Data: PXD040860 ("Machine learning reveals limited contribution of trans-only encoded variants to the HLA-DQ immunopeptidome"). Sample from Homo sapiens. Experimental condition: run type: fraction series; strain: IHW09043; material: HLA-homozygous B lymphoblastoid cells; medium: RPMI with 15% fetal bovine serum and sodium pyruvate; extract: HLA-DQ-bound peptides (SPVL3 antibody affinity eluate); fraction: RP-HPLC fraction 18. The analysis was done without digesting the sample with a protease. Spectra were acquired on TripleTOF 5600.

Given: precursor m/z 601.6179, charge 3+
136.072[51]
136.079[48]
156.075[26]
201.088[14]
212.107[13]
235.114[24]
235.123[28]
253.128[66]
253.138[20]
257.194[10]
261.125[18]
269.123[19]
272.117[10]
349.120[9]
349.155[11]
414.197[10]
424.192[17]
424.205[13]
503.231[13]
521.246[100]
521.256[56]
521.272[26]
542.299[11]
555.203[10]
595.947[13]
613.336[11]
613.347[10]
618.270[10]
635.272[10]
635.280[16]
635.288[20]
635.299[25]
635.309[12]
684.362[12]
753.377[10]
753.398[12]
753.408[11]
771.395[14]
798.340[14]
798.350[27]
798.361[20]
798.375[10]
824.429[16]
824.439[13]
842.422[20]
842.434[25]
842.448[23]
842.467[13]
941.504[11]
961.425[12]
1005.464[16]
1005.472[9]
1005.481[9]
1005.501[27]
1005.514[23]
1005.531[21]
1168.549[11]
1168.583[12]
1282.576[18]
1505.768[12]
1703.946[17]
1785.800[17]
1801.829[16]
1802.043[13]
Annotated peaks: 156.075 y1 +H, 253.128 y2 +P, 424.192 y4 +GN, 521.246 y5 +P, 261.125 y5++, 635.288 y6 +N, 798.350 y7 +Y, 961.425 y8 +Y, 542.299 b6, 613.336 b7 +A, 684.362 b8 +A, 771.395 b9 +S, 842.434 b10 +A, 1005.501 b11 +Y, 1168.549 b12 +Y, 618.270 y6-NH3, 753.398 b9-H2O, 824.429 b10-H2O, 595.947 prec-NH3+++, 269.123 internal-NPG
Peptide call: AKAAEAAASAYYNPGNPH
Reliability: high, 99%
Error: -3.6 ppm
Share of listed intensity explained: 38%
Bond coverage: 11 of 17
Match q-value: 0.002